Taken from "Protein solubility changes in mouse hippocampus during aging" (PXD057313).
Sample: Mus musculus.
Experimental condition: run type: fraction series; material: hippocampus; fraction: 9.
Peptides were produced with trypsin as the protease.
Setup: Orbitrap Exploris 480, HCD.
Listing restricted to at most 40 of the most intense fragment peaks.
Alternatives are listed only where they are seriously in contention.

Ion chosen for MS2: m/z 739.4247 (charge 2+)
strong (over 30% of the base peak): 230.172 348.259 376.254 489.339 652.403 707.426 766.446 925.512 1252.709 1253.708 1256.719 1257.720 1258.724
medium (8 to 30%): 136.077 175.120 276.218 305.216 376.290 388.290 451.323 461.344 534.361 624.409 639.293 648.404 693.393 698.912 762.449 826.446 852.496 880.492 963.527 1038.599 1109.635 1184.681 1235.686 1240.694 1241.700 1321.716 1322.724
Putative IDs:
1) (+304.21)-AIYNNM(+15.99)K(+304.21), 99%
Precursor mass error: +6.3 ppm
Explained intensity: 60%
Bond coverage: 6 of 6
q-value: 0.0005
Order taken from the database: none
Ion assignments:
136.077 imm. Y
305.216 cleaved tag
348.259 a1
376.254 b1
451.323 y1
461.344 a2
489.339 b2
534.361 y2-CH4SO
624.409 a3
648.404 y3-CH4SO
652.403 b3
707.426 parent-CH4SO++
762.449 y4-CH4SO
766.446 b4
826.446 y4
852.496 a5
880.492 b5
925.512 y5-CH4SO
963.527 b6-CH4SO
1038.599 y6-CH4SO